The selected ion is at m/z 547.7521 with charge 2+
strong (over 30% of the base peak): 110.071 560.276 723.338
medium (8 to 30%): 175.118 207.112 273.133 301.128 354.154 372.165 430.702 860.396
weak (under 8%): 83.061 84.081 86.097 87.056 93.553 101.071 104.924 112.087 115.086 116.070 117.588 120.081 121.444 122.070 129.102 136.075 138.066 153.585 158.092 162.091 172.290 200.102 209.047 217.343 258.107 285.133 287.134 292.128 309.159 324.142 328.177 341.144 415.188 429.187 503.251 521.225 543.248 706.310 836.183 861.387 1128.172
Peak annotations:
Q immonium	101.07
H immonium	110.07
R-NH3 immonium	112.09
F immonium	120.08
Y immonium	136.08
y1-NH3+	158.09
y1+	175.12
internal-AQ	200.10
a2+	207.11
internal-QE	258.11
internal-HY-CO	273.13
internal-FH	285.13
y2-NH3+	287.13
internal-YGA	292.13
internal-HY	301.13
b3-H2O+	354.15
b3+	372.17
y3-NH3+	415.19
internal-HYGA	429.19
y7++	430.70
y4+	503.25
y5-NH3+	543.25
y5+	560.28
y6-NH3+	706.31
y6+	723.34
y7+	860.40
Proposed peptide: SFHYGAQER (almost certain)
Modifications: none
Formula: C48H67N15O15
Calculated monoisotopic mass: 1093.4941 Da
Explained intensity: 89%
Bond coverage: 5 of 8
Protein: DUF5666 domain-containing protein (NITMOv2_4586, A0A0K2GJD1)
Location: 148-156
Taxon: Nitrospira moscoviensis
Observed mass: 1093.490 Da
Residues the ladder does not order: S1-F2, A6-E8

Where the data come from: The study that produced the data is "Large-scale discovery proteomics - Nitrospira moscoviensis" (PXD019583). The sample is from Nitrospira moscoviensis. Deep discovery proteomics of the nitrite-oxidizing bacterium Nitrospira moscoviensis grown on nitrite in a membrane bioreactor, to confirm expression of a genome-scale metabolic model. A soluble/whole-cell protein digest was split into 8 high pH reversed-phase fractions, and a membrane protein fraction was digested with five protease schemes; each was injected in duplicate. Sample conditions: run type: fraction series; strain: M-1; genome: NZ_CP011801.1; material: cells; medium: NOB mineral salts medium with nitrite; setting: membrane bioreactor, steady state; extract: soluble protein fraction, high pH reversed-phase fractionated; fraction: high pH fraction 3. Peptides were produced with trypsin as the protease. Measurements were performed with Q Exactive as the instrument.